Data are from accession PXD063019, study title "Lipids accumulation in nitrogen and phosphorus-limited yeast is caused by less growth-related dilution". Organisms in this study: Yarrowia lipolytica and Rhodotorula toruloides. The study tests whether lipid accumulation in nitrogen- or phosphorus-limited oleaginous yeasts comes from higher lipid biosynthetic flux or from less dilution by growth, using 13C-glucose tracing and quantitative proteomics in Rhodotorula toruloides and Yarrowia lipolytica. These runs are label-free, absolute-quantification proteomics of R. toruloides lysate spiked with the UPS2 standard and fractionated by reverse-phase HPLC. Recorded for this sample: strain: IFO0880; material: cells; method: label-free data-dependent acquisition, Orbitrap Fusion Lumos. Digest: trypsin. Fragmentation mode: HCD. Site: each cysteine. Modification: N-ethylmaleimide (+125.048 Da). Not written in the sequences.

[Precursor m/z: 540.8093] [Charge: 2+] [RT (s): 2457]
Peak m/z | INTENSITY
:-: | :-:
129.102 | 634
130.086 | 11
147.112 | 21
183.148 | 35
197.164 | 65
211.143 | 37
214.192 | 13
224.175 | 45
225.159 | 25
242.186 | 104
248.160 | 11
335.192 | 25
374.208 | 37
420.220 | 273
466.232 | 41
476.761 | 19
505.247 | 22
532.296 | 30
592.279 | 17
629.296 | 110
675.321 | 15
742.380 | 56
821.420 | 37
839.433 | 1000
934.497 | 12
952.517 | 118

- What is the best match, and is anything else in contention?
  KLPLYMSTK (99%)

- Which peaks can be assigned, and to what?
  y1-H2O = 129.102, y1-NH3 = 130.086, y1 = 147.112, int. LP-CO = 183.148, int. LP = 211.143, a2 = 214.192, b2-H2O = 224.175, b2-NH3 = 225.159, b2 = 242.186, y2 = 248.160, y3 = 335.192, int. PLY = 374.208, y7(2+) = 420.220, y4 = 466.232, y8(2+) = 476.761, int. PLYM = 505.247, p-NH3(2+) = 532.296, int. PLYMS = 592.279, y5 = 629.296, y6 = 742.380, y7-H2O = 821.420, y7 = 839.433, b8 = 934.497, y8 = 952.517

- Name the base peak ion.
  m/z 839.433: y7, the last 7 residues (PLYMSTK), charge 1+.

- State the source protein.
  Isocitrate dehydrogenase [NADP] (YALI1_F06197g, A0A1D8NLW5, Yarrowia lipolytica), residues 227 to 235 (shared; other genes: 5).